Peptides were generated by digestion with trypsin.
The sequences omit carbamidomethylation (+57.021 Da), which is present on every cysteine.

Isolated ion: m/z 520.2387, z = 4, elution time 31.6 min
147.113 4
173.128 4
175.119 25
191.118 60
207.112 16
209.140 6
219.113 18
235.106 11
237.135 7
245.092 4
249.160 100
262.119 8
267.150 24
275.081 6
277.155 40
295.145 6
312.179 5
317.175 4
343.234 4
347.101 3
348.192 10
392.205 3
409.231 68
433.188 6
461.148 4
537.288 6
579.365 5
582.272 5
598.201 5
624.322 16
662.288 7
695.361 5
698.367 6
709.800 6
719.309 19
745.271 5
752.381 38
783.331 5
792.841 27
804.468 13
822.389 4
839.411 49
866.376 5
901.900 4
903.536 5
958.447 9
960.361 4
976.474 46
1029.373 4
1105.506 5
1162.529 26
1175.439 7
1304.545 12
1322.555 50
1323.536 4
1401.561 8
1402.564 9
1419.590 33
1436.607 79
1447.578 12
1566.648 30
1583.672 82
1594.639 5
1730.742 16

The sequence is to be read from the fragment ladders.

The precursor at m/z 520.2387, charge 4+, has a neutral mass of 2076.926 Da.

Take water plus a proton (19.018) as the start and read the y series from the C-terminus:
y1 175.119: +156.101 = R
y2 312.179: +137.060 = H
y3 409.231: +97.052 = P
y4 537.288: +128.057 = Q
y5 624.322: +87.034 = S
y6 695.361: +71.039 = A
y7 752.381: +57.020 = G
y8 839.411: +87.030 = S
y9 976.474: +137.063 = H
y10 1105.506: +129.032 = E
y11 1162.529: +57.023 = G
y12 1322.555: +160.026 = C(+57.02)
y13 1436.607: +114.052 = N
y14 1583.672: +147.065 = F
y15 1730.742: +147.070 = F
MH+ exceeds the last y ion by 347.19, corresponding to a gap, not read here

The b-ion series, read from the N-terminus, with a start of 1.007 (one proton):
b2 277.155: +276.148 = tentatively L/I + Y, order unknown
b3 348.192: +71.037 = A

Together the steps give <gap 276.148>AFFNCGEHSGASQPHR, with each open stretch written as its mass.

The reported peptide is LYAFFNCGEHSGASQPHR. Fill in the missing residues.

The gap of 276.148 is LY, calculated 276.147.
Peptide mass: 2076.922 Da (calculated).

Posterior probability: 0.99
Annotated peaks: 175.119: y1; 191.118: internal AF-CO; 207.112: internal YA-CO; 219.113: internal AF; 235.106: internal YA; 249.160: a2; 262.119: internal FN; 267.150: internal FF-CO; 275.081: internal NC; 277.155: b2; 295.145: internal FF; 312.179: y2; 347.101: internal CGE; 348.192: b3; 392.205: y3-NH3; 409.231: y3; 537.288: y4; 624.322: y5; 695.361: y6; 709.800: y13-H2O++; 752.381: y7; 783.331: y14-H2O++; 822.389: y8-NH3; 839.411: y8; 958.447: y9-H2O; 976.474: y9; 1105.506: y10; 1162.529: y11; 1304.545: y12-H2O; 1322.555: y12; 1419.590: y13-NH3; 1436.607: y13; 1566.648: y14-NH3; 1583.672: y14; 1730.742: y15